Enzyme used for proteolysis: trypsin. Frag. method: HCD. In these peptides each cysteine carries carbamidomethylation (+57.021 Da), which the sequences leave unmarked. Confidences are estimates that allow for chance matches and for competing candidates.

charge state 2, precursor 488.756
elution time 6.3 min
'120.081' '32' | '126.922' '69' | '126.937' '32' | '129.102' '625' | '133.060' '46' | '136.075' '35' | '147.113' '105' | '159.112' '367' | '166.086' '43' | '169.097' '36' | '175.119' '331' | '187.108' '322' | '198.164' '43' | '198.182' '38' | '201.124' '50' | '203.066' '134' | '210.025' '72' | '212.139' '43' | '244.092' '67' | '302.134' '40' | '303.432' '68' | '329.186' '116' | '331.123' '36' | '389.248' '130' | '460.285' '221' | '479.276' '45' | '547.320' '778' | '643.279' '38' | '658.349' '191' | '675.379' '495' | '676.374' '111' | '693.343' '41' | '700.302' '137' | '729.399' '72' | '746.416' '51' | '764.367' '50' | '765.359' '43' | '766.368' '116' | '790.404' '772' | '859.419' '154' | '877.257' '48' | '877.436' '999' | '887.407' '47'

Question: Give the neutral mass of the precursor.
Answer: A neutral mass of 975.497 Da follows from (m/z − 1.00728) × 2.

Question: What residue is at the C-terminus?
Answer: Residue: arginine (R).

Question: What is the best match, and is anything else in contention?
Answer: VSDQSATIR
Confidence: 0.99
Other contenders: none found

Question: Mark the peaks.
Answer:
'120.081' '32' [unknown] | '126.922' '69' [unknown] | '126.937' '32' [unknown] | '129.102' '625' [unknown] | '133.060' '46' [unknown] | '136.075' '35' [unknown] | '147.113' '105' [unknown] | '159.112' '367' [a(2)] | '166.086' '43' [unknown] | '169.097' '36' [b(2)-H2O] | '175.119' '331' [y(1)] | '187.108' '322' [b(2)] | '198.164' '43' [unknown] | '198.182' '38' [unknown] | '201.124' '50' [unknown] | '203.066' '134' [int. SD] | '210.025' '72' [unknown] | '212.139' '43' [unknown] | '244.092' '67' [int. DQ] | '302.134' '40' [b(3)] | '303.432' '68' [unknown] | '329.186' '116' [y(6)-H2O++] | '331.123' '36' [int. SDQ] | '389.248' '130' [y(3)] | '460.285' '221' [y(4)] | '479.276' '45' [unknown] | '547.320' '778' [y(5)] | '643.279' '38' [unknown] | '658.349' '191' [y(6)-NH3] | '675.379' '495' [y(6)] | '676.374' '111' [unknown] | '693.343' '41' [unknown] | '700.302' '137' [unknown] | '729.399' '72' [unknown] | '746.416' '51' [unknown] | '764.367' '50' [unknown] | '765.359' '43' [unknown] | '766.368' '116' [unknown] | '790.404' '772' [y(7)] | '859.419' '154' [y(8)-H2O] | '877.257' '48' [unknown] | '877.436' '999' [y(8)] | '887.407' '47' [unknown]

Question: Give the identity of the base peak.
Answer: m/z: 877.436 | Ion: y(8) | Description: the last 8 residues (SDQSATIR), charge 1+

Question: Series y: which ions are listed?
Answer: y1, y3, y4, y5, y6, y7 and y8.

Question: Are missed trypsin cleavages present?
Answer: No missed sites.